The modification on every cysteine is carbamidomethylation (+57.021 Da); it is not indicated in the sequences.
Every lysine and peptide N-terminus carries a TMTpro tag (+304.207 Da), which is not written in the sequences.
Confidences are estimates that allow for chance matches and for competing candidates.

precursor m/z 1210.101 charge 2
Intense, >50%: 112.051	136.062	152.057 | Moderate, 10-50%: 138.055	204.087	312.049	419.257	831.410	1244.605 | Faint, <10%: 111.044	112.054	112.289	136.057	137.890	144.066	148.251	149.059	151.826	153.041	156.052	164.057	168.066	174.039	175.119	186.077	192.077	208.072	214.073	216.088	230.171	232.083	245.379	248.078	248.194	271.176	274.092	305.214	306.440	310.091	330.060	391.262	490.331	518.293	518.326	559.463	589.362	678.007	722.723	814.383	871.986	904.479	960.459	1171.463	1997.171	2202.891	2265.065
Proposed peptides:
#1 NVASGGGGVGDGVQEPTTGNWR (prob. 90%)
Backbone bonds with an ion: 8 of 21 | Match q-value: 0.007 | Protein: Dynamin-1-like protein (DNM1L, O00429) | Residues: 569-590 | Measured neutral mass: 2418.187 Da
Ion assignments:
175.119 y1
831.410 y7
960.459 y8
1244.605 y11
419.257 b1
518.326 b2
589.362 b3
904.479 b8
814.383 y7-NH3
391.262 a1
490.331 a2
305.214 intact tag

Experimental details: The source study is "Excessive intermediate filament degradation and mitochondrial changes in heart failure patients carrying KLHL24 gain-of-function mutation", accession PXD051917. The biological material was derived from Homo sapiens. Proteolysis was carried out with trypsin. Measured on Orbitrap Exploris 480 (HCD).